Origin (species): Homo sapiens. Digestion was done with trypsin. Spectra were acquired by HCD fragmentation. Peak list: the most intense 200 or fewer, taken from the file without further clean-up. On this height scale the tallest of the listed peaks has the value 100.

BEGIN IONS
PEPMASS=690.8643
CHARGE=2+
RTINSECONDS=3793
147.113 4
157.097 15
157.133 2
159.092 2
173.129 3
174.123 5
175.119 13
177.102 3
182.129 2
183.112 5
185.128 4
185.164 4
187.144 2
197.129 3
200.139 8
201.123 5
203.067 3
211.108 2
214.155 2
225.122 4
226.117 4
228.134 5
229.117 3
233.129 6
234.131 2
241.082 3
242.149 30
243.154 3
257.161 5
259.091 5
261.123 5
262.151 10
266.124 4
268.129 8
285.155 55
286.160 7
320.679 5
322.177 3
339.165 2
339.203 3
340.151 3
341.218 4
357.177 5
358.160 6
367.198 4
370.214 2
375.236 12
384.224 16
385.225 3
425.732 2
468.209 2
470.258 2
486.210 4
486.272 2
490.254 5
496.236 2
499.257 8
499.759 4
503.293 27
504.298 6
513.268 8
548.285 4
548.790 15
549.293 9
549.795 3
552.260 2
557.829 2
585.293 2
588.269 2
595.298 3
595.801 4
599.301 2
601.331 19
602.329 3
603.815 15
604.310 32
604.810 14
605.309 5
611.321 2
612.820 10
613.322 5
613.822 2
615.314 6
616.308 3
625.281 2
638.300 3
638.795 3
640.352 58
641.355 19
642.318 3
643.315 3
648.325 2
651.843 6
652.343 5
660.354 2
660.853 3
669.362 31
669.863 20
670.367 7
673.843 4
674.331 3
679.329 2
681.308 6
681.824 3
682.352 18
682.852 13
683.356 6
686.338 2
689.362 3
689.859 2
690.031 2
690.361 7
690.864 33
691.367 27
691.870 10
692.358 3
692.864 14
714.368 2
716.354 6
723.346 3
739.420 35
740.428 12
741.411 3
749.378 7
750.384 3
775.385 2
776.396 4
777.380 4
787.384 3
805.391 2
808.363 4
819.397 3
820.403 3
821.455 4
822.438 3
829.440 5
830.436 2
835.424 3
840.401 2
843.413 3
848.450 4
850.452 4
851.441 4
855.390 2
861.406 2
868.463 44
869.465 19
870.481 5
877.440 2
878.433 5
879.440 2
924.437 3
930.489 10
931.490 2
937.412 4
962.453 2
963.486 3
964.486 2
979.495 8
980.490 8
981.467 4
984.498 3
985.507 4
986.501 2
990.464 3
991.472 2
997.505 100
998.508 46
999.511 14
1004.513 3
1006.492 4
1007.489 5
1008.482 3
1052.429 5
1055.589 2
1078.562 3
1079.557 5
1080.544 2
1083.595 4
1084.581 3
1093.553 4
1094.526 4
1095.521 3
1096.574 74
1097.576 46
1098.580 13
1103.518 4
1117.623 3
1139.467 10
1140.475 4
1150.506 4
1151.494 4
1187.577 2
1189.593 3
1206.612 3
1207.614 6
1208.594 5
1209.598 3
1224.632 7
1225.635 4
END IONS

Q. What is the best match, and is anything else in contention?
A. {"[Carbamyl]-LQVEEVHQLSR": 0.99}

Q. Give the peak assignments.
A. 157.097 b1, 173.129 internal LS-CO, 175.119 y1, 183.112 internal LS-H2O, 200.139 internal QV-CO, 201.123 internal LS, 211.108 internal VE-H2O, 214.155 internal QL-CO, 228.134 internal QV, 229.117 internal VE, 241.082 internal EE-H2O, 242.149 internal QL, 243.154 internal QL iso1, 257.161 a2, 259.091 internal EE, 262.151 y2, 266.124 internal HQ, 268.129 b2-NH3, 285.155 b2, 286.160 b2 iso1, 320.679 y5++, 339.165 internal QVE-H2O, 340.151 internal VEE-H2O, 357.177 internal QVE, 358.160 internal VEE, 367.198 b3-NH3, 370.214 y6++, 375.236 y3, 384.224 b3, 385.225 b3 iso1, 425.732 y7-H2O++, 486.272 y4-NH3, 490.254 y8-H2O++, 496.236 b4-NH3, 499.257 y8++, 499.759 y8++ iso1, 503.293 y4, 504.298 y4 iso1, 513.268 b4, 548.790 y9++, 549.293 y9++ iso1, 549.795 y9++ iso2, 595.298 b10-NH3++, 595.801 b10-NH3++ iso1, 603.815 b10++, 604.310 y10-NH3++, 604.810 y10-NH3++ iso1, 605.309 y10-NH3++ iso2, 612.820 y10++, 613.322 y10++ iso1, 613.822 y10++ iso2, 625.281 b5-NH3, 640.352 y5, 641.355 y5 iso1, 682.352 parent-NH3++, 682.852 parent-NH3++ iso1, 683.356 parent-NH3++ iso2, 690.864 parent++, 691.367 parent++ iso1, 691.870 parent++ iso2, 739.420 y6, 740.428 y6 iso1, 850.452 y7-H2O, 851.441 y7-NH3, 861.406 b7-NH3, 868.463 y7, 869.465 y7 iso1, 878.433 b7, 879.440 b7 iso1, 979.495 y8-H2O, 980.490 y8-H2O iso1, 997.505 y8, 998.508 y8 iso1, 999.511 y8 iso2, 1006.492 b8, 1078.562 y9-H2O, 1079.557 y9-NH3, 1096.574 y9, 1097.576 y9 iso1, 1098.580 y9 iso2, 1189.593 b10-NH3, 1206.612 b10, 1207.614 y10-NH3, 1224.632 y10, 1225.635 y10 iso1

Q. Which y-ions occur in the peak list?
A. y1, y2, y3, y4, y5, y6, y7, y8, y9 and y10.